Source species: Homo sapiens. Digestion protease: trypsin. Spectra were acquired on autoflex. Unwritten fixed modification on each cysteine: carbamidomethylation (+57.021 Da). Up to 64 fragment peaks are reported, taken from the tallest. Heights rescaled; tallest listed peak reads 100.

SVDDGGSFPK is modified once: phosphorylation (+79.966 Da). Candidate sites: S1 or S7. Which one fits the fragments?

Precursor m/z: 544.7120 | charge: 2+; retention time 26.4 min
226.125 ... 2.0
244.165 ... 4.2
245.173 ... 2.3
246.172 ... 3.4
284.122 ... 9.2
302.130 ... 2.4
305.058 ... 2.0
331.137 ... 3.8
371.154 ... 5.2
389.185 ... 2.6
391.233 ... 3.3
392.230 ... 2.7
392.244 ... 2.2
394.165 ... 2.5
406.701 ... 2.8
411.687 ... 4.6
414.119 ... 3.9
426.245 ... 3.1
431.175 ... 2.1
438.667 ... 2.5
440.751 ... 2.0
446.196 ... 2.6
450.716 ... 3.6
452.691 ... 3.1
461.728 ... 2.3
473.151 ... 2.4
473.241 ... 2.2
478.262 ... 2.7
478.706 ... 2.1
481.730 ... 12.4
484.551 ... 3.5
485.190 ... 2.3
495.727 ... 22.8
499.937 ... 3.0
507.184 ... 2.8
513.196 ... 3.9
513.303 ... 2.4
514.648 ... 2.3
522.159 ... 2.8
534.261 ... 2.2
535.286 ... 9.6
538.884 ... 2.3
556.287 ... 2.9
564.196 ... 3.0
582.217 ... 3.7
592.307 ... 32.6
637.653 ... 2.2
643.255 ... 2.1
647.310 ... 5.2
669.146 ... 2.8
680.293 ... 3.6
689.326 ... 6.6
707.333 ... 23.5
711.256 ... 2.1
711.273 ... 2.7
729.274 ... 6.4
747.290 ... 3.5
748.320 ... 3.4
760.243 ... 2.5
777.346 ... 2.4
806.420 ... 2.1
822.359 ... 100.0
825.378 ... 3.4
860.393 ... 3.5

It is on S1, making the peptide S[Phospho]VDDGGSFPK. The site that agrees with y6 at 592.307, y7 at 707.333 and y8 at 822.359 is S1 and not S7.

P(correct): 0.99
Peak labels: 244.17 is y2, 391.23 is y3, 478.26 is y4, 535.29 is y5, 592.31 is y6, 707.33 is y7, 822.36 is y8, 411.69 is y8^2, 689.33 is y7-H2O, 284.12 is b3-H3PO4, 513.20 is b6-H3PO4, 747.29 is b8-H3PO4, 495.73 is p-H3PO4^2